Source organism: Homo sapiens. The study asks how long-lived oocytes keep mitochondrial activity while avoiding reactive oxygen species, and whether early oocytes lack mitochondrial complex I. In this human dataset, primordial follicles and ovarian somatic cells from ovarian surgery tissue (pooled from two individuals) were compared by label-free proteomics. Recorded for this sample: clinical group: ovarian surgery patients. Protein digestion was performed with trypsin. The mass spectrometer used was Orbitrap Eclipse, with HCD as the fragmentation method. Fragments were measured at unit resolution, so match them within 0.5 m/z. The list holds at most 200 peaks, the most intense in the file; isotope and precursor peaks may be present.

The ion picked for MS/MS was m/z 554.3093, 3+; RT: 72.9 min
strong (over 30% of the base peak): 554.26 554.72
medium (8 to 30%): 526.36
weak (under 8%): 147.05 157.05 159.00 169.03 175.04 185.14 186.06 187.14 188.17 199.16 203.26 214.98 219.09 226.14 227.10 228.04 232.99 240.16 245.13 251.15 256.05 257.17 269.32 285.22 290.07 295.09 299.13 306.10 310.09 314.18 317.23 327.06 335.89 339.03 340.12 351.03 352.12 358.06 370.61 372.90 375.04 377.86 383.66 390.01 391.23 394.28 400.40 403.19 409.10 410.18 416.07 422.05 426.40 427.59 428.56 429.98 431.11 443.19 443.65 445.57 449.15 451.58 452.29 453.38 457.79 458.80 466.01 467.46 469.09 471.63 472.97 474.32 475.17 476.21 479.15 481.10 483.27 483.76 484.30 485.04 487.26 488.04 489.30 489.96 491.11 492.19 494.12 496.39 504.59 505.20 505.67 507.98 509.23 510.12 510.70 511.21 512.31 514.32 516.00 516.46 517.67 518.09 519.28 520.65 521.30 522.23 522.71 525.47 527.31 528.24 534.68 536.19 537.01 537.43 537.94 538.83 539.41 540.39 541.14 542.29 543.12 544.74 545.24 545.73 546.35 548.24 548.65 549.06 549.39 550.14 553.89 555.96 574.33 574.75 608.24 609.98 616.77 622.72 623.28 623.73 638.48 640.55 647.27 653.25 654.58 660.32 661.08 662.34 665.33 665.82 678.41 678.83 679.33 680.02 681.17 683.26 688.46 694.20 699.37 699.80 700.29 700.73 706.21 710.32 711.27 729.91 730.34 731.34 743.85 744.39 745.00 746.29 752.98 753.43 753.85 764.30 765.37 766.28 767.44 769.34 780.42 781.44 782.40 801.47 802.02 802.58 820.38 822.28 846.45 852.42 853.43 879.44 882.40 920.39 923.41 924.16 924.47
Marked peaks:
175.04 → y1
474.32 → y4
678.41 → y6
765.37 → y7
574.33 → y10++
752.98 → y13++
514.32 → b4
492.19 → b8++
743.85 → b13++
157.05 → y1-H2O
548.65 → precursor-H2O+++
475.17 → y4 iso1
Proposed sequence: RELDRLLSGFGLER
Conf.: secure, 99%
Precursor mass error: +0.3 ppm; Explained intensity: 6%; Cleavages seen: 6 of 13; Protein match: Tensin-1 (TNS1, Q9HBL0); Location: 563-576; Protein's organism: Homo sapiens; Observed mass: 1659.906 Da